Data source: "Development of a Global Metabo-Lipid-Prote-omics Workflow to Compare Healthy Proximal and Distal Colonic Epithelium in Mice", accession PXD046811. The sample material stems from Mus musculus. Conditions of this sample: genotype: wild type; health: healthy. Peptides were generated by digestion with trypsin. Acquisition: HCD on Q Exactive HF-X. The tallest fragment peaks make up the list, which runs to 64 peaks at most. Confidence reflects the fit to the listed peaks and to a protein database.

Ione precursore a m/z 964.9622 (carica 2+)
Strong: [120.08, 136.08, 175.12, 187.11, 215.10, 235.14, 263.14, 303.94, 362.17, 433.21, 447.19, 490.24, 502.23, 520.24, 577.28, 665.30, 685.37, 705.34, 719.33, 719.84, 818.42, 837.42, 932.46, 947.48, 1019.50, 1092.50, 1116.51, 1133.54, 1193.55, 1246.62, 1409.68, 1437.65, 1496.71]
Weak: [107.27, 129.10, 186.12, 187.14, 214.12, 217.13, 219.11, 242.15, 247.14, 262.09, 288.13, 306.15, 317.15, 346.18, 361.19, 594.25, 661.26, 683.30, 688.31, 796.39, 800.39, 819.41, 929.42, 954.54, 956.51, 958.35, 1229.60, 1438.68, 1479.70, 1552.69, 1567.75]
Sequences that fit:
  DVFASYLNSNIQSPSMR	very high, 99%
Modifications: none; Precursor error: +0.0 ppm; Explained intensity: 68%; Cleavages seen: 13 of 16; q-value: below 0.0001; Residues the ladder does not order: D1-V2, P14-M16
Annotation: 120.08 = F immonium, 136.08 = Y immonium, 175.12 = y1, 187.11 = a2, 215.10 = b2, 219.11 = int. FA, 242.15 = int. IQ, 247.14 = int. VF, 288.13 = int. FAS-H2O, 306.15 = int. FAS, 362.17 = b3, 433.21 = b4, 490.24 = y4, 502.23 = b5-H2O, 520.24 = b5, 577.28 = y5, 665.30 = b6-H2O, 683.30 = b6, 688.31 = y6-NH3, 705.34 = y6, 796.39 = b7, 818.42 = y7, 932.46 = y8, 1019.50 = y9, 1116.51 = y10-NH3, 1133.54 = y10, 1229.60 = y11-NH3, 1246.62 = y11, 1409.68 = y12, 1479.70 = y13-NH3, 1496.71 = y13, 1567.75 = y14